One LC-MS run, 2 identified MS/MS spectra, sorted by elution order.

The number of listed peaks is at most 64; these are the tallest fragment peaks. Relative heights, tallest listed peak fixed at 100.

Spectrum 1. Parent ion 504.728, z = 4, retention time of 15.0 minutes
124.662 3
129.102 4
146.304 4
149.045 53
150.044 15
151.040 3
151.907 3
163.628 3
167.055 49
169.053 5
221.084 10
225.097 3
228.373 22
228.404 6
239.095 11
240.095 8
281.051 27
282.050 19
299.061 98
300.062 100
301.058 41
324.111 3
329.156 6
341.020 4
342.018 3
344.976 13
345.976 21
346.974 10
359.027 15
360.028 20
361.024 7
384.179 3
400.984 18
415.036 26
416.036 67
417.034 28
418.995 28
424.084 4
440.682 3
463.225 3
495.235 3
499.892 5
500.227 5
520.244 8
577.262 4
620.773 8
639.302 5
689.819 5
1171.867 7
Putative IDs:
  RHGSGSGHSSSHGQHGSGSGR [very likely]
Source protein: Hornerin (HRNR, Q86YZ3); Protein positions: 2187-2207
Ion assignments:
- 463.225: y5
- 520.244: y6 +G
- 329.156: y7²⁺ +H
- 577.262: y12²⁺
- 620.773: y13²⁺ +S
- 495.235: b5
- 639.302: b7 +SG
- 384.179: y8-H2O²⁺
- 500.227: prec-H2O⁴⁺

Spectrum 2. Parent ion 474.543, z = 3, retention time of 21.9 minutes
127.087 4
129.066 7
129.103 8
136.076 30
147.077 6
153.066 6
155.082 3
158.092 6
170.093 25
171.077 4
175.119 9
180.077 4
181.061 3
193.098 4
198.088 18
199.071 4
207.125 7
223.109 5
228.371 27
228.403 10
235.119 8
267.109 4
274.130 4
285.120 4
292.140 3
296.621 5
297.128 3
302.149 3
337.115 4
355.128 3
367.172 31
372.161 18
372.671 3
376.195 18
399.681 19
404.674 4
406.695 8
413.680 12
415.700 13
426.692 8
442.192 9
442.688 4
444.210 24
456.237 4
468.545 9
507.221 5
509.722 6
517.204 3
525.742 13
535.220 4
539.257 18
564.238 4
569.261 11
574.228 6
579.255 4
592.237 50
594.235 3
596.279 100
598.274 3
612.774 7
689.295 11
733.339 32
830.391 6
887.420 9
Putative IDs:
  QS(-h2o)SSYGPHGYGSGR [very likely]
Source protein: Hornerin (HRNR, Q86YZ3); Protein positions: 554-567
Ion assignments:
- 175.119: y1 +R
- 376.195: y4 +GSG
- 539.257: y5 +Y
- 596.279: y6 +G
- 733.339: y7 +H
- 367.172: y7²⁺
- 830.391: y8 +P
- 415.700: y8²⁺
- 887.420: y9 +G
- 444.210: y9²⁺
- 525.742: y10²⁺ +Y
- 569.261: y11²⁺ +S
- 612.774: y12²⁺ +S
- 198.088: b2 +QS(-h2o)
- 285.120: b3 +S
- 535.220: b5 +SY
- 592.237: b6 +G
- 689.295: b7 +P
- 413.680: b8²⁺ +H
- 442.192: b9²⁺ +G
- 158.092: y1-NH3
- 302.149: y3-NH3
- 579.255: y6-NH3
- 406.695: y8-H2O²⁺
- 180.077: b2-H2O
- 181.061: b2-NH3
- 267.109: b3-H2O
- 355.128: b4-NH3
- 517.204: b5-H2O
- 574.228: b6-H2O
- 404.674: b8-H2O²⁺
- 170.093: a2
- 507.221: a5
- 468.545: prec-H2O³⁺
- 127.087: int(GP-CO)
- 155.082: int(GP)
- 207.125: int(PH-CO)
- 235.119: int(PH)
- 292.140: int(GPH)
- 136.076: Imm-Y

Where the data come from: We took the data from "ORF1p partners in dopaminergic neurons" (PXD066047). The study's record names Homo sapiens and Mus musculus. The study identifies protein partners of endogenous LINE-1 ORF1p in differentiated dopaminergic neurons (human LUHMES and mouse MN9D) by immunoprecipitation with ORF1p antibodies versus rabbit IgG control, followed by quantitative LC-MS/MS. Experimental condition: material: differentiated dopaminergic neurons. Cleavage enzyme: trypsin. MS instrument: Orbitrap Exploris 480 | fragmentation: HCD.